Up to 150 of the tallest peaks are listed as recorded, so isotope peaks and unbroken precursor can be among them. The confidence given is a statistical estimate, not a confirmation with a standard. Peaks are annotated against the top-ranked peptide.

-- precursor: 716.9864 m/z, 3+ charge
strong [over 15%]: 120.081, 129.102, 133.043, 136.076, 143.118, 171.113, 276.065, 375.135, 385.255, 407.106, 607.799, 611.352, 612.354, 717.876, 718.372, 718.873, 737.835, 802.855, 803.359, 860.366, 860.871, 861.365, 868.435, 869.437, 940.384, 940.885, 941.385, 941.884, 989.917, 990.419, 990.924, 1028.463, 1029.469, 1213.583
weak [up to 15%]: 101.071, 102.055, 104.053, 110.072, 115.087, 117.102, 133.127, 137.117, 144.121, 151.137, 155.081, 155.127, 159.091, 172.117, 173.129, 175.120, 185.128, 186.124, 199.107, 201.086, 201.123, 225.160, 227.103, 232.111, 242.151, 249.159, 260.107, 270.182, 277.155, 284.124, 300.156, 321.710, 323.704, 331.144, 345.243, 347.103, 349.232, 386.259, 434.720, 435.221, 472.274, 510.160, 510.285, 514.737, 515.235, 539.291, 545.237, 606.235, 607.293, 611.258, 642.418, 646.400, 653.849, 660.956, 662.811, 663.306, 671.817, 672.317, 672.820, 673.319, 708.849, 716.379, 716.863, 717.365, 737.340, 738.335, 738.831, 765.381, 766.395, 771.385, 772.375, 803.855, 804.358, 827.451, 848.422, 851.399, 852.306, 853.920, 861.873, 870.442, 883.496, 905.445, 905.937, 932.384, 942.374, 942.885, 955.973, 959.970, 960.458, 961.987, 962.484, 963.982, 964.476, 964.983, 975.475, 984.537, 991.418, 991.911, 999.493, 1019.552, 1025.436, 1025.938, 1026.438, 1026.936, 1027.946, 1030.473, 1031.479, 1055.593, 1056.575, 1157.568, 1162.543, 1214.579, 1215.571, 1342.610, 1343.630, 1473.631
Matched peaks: 175.120 (y1), 385.255 (y3), 611.352 (y5), 771.385 (y6), 868.435 (y7), 434.720 (y7^2), 1028.463 (y8), 514.737 (y8^2), 1213.583 (y10), 607.293 (y10^2), 1342.610 (y11), 671.817 (y11^2), 737.340 (y12^2), 802.855 (y13^2), 860.366 (y14^2), 940.384 (y15^2), 989.917 (y16^2), 1025.436 (y17^2), 171.113 (b2), 270.182 (b3), 545.237 (b5), 851.399 (y7-NH3), 662.811 (y11-H2O^2), 143.118 (a2), 186.124 (internal-GK), 199.107 (internal-PE-CO), 227.103 (internal-PE), 232.111 (internal-VC[Carbamidomethyl]-CO), 260.107 (internal-VC[Carbamidomethyl]), 276.065 (internal-C[Carbamidomethyl]D), 331.144 (internal-AVC[Carbamidomethyl]), 375.135 (internal-VC[Carbamidomethyl]D), 407.106 (internal-C[Carbamidomethyl]DM), 102.055 (imm. E), 104.053 (imm. M), 133.043 (imm. C(cam)), 144.121 (a2+i), 172.117 (b2+i), 386.259 (y3+i), 435.221 (y7^2+i), 515.235 (y8^2+i), 612.354 (y5+i), 672.317 (y11^2+i), 672.820 (y11^2+2i), 673.319 (y11^2+3i), 737.835 (y12^2+i), 738.335 (y12^2+2i), 738.831 (y12^2+3i), 803.359 (y13^2+i), 803.855 (y13^2+2i), 804.358 (y13^2+3i), 860.871 (y14^2+i), 869.437 (y7+i), 870.442 (y7+2i), 940.885 (y15^2+i), 941.385 (y15^2+2i), 941.884 (y15^2+3i), 990.419 (y16^2+i), 990.924 (y16^2+2i), 991.418 (y16^2+3i), 1025.938 (y17^2+i), 1026.438 (y17^2+2i), 1026.936 (y17^2+3i), 1029.469 (y8+i), 1030.473 (y8+2i), 1031.479 (y8+3i), 1214.579 (y10+i)
Candidates, best first:
- VAVC[Carbamidomethyl]DMMEGKC[Carbamidomethyl]PC[Carbamidomethyl]PEPLR [99%]
Calculated mass: 2147.9294 Da; Precursor error: +3.7 ppm; Intensity explained: 64%; Protein match: Ubiquitin-conjugating enzyme E2 Z (UBE2Z, Q9H832); Organism: Homo sapiens; Observed mass: 2147.937 Da; Stretches of unproven order: G9-K10, P14-E15, P16-L17

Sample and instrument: Biological source: Homo sapiens. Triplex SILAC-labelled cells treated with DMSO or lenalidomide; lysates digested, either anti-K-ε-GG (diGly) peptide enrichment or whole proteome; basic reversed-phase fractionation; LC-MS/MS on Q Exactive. The sample was digested using trypsin. Fragmentation was carried out by HCD.